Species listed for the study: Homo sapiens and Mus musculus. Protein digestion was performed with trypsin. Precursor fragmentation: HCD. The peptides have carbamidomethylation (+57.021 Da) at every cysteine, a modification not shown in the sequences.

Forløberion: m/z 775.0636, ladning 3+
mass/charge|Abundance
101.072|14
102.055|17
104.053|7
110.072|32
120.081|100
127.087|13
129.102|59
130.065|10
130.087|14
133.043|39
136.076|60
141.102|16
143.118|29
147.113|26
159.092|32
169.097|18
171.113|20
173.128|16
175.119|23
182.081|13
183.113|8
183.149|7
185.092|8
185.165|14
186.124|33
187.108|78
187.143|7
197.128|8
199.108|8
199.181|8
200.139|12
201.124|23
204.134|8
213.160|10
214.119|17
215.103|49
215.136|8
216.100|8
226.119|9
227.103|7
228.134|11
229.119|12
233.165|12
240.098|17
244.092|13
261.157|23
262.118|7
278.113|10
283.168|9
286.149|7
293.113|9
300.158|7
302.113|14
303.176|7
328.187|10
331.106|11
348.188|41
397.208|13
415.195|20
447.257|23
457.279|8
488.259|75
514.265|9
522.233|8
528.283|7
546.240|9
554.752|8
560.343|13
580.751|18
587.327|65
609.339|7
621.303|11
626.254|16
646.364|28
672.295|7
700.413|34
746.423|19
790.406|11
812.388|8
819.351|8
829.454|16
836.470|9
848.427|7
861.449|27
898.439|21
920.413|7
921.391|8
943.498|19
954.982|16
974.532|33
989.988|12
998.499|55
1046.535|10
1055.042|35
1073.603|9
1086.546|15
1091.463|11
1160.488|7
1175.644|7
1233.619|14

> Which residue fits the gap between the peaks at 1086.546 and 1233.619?
The gap amounts to 147.073; the matching residue is phenylalanine (F) at residue mass 147.068.

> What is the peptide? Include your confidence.
N[Deamidated]VLSLTDRGEFFNELVGQQR (prob. 98%)

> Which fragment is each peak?
101.07 is immonium Q, 102.06 is immonium E, 120.08 is immonium F, 175.12 is y1, 187.11 is a2, 215.10 is b2, 286.15 is y2-NH3, 303.18 is y2, 328.19 is b3, 397.21 is b4-H2O, 488.26 is y4, 587.33 is y5, 700.41 is y6, 790.41 is y13^2, 812.39 is b14^2, 829.45 is y7, 898.44 is y15^2, 943.50 is y8, 954.98 is y16^2, 989.99 is y17-NH3^2, 998.50 is y17^2, 1046.54 is y18-NH3^2, 1055.04 is y18^2, 1086.55 is b10, 1233.62 is b11

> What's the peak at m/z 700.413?
What appears at m/z 700.413 is y6, namely the last 6 residues (LVGQQR), charge 1+.